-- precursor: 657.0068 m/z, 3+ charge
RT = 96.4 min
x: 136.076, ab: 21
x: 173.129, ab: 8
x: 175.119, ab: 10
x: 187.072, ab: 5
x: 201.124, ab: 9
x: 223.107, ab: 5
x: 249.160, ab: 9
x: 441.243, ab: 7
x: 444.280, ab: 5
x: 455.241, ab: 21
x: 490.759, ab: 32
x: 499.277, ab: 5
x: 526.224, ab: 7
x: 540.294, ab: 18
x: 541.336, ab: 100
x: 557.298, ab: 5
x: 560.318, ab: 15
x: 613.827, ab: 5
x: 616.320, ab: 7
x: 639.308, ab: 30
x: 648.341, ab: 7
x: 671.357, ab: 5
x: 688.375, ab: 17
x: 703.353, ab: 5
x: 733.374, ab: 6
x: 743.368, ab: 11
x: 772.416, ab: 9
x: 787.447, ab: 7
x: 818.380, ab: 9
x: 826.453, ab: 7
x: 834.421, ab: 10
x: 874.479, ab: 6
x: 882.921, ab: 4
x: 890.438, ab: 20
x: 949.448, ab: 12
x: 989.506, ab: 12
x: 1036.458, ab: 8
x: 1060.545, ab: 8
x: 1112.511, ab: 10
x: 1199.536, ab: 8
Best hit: RVIAC(cam)ATHAVFSPPASER
Confidence: probable
Chemical formula: C85H137N27O25S; Error: -0.7 ppm; Bond coverage: 6 of 17; Order not shown by the fragments: R1-T7, S12-E17
Peak labels:
490.759,b9 2+
639.308,y6-NH3
455.241,b8 2+
890.438,y8
540.294,b10 2+
989.506,y9
743.368,y7
175.119,y1
772.416,b7
1060.545,y10
648.341,b12-H2O 2+
223.107,y4-NH3 2+
613.827,b11 2+

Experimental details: Conditions of this sample: organism: Synechococcus; treatment: cyanophage infection. The protease used was trypsin. Instrument = Q Exactive; fragmentation = HCD.